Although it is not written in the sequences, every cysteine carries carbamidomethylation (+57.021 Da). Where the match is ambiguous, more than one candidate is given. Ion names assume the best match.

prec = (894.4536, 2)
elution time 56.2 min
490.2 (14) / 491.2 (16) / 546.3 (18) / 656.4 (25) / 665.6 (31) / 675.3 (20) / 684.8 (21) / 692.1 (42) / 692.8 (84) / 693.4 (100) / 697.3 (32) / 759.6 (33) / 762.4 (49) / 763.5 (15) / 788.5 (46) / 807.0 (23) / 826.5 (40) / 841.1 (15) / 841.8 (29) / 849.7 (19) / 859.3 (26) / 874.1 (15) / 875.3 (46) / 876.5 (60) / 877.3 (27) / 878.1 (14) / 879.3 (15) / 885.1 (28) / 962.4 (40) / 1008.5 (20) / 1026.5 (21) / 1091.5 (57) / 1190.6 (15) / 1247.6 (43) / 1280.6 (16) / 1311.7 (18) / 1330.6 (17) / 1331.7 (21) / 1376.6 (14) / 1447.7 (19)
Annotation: y4 546.3 | y5 675.3 | y6 762.4 | y7 875.3 | y8 962.4 | y9 1091.5 | y10 1190.6 | y11 1247.6 | y12 1376.6 | y13 1447.7 | y14^2+ 788.5 | b7 697.3 | b8 826.5 | b10 1026.5 | b10-18 1008.5 | y6 isotope 763.5
Best match: VIQAEGVESLSEEELR (99%)
Calculated mass: 1786.8949 Da
Error: -1.2 ppm
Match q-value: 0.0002
Measured neutral mass: 1786.893 Da

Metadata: Protease: trypsin. For these spectra the fragmentation method was CID. MS2 resolution: low (0.5 m/z tolerance).